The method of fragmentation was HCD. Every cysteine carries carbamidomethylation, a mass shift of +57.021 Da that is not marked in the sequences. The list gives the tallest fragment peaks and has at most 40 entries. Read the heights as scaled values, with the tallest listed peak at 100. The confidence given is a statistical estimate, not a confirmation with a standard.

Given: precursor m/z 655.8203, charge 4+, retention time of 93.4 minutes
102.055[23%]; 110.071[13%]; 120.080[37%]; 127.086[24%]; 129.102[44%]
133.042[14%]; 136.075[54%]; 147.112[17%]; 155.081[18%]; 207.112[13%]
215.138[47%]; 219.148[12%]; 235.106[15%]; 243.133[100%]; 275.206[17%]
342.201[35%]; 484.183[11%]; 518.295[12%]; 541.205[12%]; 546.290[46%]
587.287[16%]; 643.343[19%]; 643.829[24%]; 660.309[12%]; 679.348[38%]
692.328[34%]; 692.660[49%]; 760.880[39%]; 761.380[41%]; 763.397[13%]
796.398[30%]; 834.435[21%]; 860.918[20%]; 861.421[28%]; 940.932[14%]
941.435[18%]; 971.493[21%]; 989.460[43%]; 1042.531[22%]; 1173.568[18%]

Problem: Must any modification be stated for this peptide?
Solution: None to report.

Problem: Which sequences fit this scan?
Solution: IEVFGPPCEAYALMAHAMEEVKK
Probability correct: 99%

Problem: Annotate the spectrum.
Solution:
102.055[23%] [E immonium]; 110.071[13%] [H immonium]; 120.080[37%] [F immonium]; 127.086[24%] [int(GP-CO)]; 129.102[44%] [y1-H2O+]
133.042[14%] [C(cam) immonium]; 136.075[54%] [Y immonium]; 147.112[17%] [y1+]; 155.081[18%] [int(GP)]; 207.112[13%] [int(AY-CO)]
215.138[47%] [a2+]; 219.148[12%] [unknown]; 235.106[15%] [int(AY)]; 243.133[100%] [b2+]; 275.206[17%] [y2+]
342.201[35%] [b3+]; 484.183[11%] [int(PPCE)]; 518.295[12%] [a5+]; 541.205[12%] [unknown]; 546.290[46%] [b5+]
587.287[16%] [y10++]; 643.343[19%] [b6+]; 643.829[24%] [y11++]; 660.309[12%] [unknown]; 679.348[38%] [y12++]
692.328[34%] [y18+++]; 692.660[49%] [y18+++ iso1]; 760.880[39%] [y13++]; 761.380[41%] [y13++ iso1]; 763.397[13%] [y6+]
796.398[30%] [y14++]; 834.435[21%] [y7+]; 860.918[20%] [y15++]; 861.421[28%] [y15++ iso1]; 940.932[14%] [y16++]
941.435[18%] [y16++ iso1]; 971.493[21%] [y8+]; 989.460[43%] [y17++]; 1042.531[22%] [y9+]; 1173.568[18%] [y10+]

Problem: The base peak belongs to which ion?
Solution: Ion: b2+. m/z: 243.133. Corresponds to the first 2 residues (IE), charge 1+.

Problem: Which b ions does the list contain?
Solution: b2, b3, b5 and b6.